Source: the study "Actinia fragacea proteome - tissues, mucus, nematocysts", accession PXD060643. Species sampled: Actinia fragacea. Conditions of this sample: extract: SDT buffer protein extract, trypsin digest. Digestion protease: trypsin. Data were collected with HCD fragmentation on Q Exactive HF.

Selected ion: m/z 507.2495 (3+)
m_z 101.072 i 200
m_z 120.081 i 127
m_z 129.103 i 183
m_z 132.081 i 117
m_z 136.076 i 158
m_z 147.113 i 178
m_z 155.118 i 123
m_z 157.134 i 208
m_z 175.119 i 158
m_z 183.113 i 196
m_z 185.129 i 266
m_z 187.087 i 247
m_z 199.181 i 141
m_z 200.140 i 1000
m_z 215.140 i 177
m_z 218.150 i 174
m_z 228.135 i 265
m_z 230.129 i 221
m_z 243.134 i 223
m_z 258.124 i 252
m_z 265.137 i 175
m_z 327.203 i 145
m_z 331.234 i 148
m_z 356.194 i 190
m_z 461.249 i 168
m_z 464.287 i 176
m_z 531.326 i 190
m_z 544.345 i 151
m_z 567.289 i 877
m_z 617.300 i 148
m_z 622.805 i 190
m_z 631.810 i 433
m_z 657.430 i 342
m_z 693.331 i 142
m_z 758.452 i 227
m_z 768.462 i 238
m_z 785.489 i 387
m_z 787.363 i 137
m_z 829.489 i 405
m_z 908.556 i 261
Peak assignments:
m/z 175.119: y1 +R
m/z 461.249: y8 2+
m/z 567.289: y10 2+ +PD
m/z 631.810: y11 2+ +E
m/z 258.124: b2 +AW
m/z 622.805: y11-H2O 2+
m/z 230.129: a2
m/z 228.135: int IGG
m/z 120.081: Imm-F
Assignment: AWEPDREIGGFSR
How sure: 90%
Also possible: none
Modifications: none; Calculated monoisotopic mass: 1518.7215 Da; Cleavages seen: 4 of 12; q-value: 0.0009; Protein match: Uncharacterized protein LOC116298457 isoform X1 (LOC116298457, A0A6P8ICP8)